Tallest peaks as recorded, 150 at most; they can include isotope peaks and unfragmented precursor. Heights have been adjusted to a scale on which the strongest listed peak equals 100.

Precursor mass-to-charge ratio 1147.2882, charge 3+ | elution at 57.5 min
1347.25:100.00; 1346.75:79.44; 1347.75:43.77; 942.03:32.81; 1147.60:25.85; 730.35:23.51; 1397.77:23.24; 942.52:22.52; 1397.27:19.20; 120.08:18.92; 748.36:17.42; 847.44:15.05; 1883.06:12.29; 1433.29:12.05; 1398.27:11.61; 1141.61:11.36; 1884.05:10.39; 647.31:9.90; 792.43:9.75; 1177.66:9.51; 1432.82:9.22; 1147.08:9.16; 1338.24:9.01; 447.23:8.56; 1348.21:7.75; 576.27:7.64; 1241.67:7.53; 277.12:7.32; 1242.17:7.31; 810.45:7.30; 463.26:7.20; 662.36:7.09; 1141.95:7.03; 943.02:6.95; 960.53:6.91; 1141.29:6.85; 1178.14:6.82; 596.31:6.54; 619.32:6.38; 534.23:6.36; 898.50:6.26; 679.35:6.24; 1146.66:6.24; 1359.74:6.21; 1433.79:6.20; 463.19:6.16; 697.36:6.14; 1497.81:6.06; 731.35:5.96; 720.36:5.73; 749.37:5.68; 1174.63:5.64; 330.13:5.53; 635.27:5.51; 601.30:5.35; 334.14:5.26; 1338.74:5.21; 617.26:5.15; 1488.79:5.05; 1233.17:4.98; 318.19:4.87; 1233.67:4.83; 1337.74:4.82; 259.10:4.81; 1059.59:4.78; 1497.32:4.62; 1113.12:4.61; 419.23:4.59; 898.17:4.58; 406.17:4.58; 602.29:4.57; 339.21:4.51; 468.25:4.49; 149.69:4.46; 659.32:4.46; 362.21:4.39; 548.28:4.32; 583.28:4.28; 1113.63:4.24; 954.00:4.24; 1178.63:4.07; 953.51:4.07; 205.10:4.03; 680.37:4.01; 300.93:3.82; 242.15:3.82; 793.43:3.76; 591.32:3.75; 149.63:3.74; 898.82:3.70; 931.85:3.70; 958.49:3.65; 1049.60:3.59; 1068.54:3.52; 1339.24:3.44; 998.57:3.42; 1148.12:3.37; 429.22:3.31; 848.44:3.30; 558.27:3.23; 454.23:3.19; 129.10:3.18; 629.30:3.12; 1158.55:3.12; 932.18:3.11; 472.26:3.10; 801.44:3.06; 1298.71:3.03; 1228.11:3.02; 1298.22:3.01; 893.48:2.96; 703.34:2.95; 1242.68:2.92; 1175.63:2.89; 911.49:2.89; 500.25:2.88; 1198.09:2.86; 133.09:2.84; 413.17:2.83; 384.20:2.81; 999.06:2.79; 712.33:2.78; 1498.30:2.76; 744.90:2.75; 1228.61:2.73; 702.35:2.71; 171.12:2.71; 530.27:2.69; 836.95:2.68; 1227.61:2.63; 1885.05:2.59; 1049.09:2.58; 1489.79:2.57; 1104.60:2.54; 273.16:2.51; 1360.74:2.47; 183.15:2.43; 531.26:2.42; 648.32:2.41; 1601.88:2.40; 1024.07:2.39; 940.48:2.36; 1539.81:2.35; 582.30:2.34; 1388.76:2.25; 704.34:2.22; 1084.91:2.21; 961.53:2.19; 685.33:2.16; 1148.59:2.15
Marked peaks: 362.21 y4, 463.26 y5 +T, 591.32 y6 +Q, 662.36 y7 +A, 847.44 y9 +GQ, 960.53 y10 +I, 1059.59 y11 +V, 1174.63 y12 +D, 1359.74 y14 +GK, 680.37 y14^2, 1488.79 y15 +E, 744.90 y15^2, 1601.88 y16 +L, 801.44 y16^2, 836.95 y17^2 +A, 893.48 y18^2 +L, 1883.06 y19 +P, 942.03 y19^2, 998.57 y20^2 +I, 1049.09 y21^2 +T, 1113.12 y22^2 +Q, 1177.66 y23^2 +E, 1241.67 y24^2 +Q, 1298.22 y25^2 +I, 1346.75 y26^2 +P, 1397.27 y27^2 +T, 1497.32 y29^2 +EA, 171.12 b2 +LG, 318.19 b3 +F, 447.23 b4 +E, 576.27 b5 +E, 647.31 b6 +A, 748.36 b7 +T, 958.49 b9 +PI, 1539.81 b29^2, 129.10 y1-H2O, 472.26 y10-NH3^2, 792.43 y16-H2O^2, 1104.60 y22-NH3^2, 1233.17 y24-NH3^2, 1337.74 y26-H2O^2, 1338.24 y26-NH3^2, 1388.76 y27-NH3^2, 429.22 b4-H2O, 558.27 b5-H2O, 629.30 b6-H2O, 730.35 b7-H2O, 940.48 b9-H2O, 1068.54 b10-H2O, 419.23 a4, 548.28 a5, 619.32 a6, 720.36 a7, 1141.29 precursor-H2O^3, 205.10 int(GF), 242.15 int(IQ), 259.10 int(EE), 277.12 int(FE), 330.13 int(EEA), 334.14 int(GFE), 339.21 int(PIQ), 406.17 int(FEE), 463.19 int(GFEE), 468.25 int(PIQE), 596.31 int(PIQEQ), 697.36 int(PIQEQT), 120.08 imm F, 648.32 b6 iso1, 731.35 b7-H2O iso1, 749.37 b7 iso1, 848.44 y9 iso1, 942.52 y19^2 iso1, 943.02 y19^2 iso2, 961.53 y10 iso1, 999.06 y20^2 iso1, 1049.60 y21^2 iso1, 1141.61 precursor-H2O^3 iso1, 1141.95 precursor-H2O^3 iso2, 1175.63 y12 iso1, 1233.67 y24-NH3^2 iso1, 1242.17 y24^2 iso1, 1242.68 y24^2 iso2, 1338.74 y26-NH3^2 iso1, 1339.24 y26-NH3^2 iso2, 1347.25 y26^2 iso1, 1347.75 y26^2 iso2, 1360.74 y14 iso1, 1397.77 y27^2 iso1, 1398.27 y27^2 iso2, 1489.79 y15 iso1, 1497.81 y29^2 iso1, 1498.30 y29^2 iso2, 1884.05 y19 iso1, 1885.05 y19 iso2
Likeliest peptide: LGFEEATPIQEQTIPLALEGKDVIGQAQTGTGK
Confidence: very strong, 99%
PTMs: none
Chemical formula: C151H247N39O52
Calculated mass: 3438.7882 Da
Share of listed intensity explained: 76%
Cleavages seen: 26 of 32
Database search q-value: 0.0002
Protein: DEAD-box ATP-dependent RNA helicase CshA (cshA, A0AAW9JPV5)
Residues: 19-51
Neutral mass: 3438.843 Da

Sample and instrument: The sample: material: bacterial cells; medium: meat simulation medium; time: exponential growth phase. Proteolysis was carried out with trypsin. The measurements used Q Exactive HF-X as the mass spectrometer and HCD for fragmentation.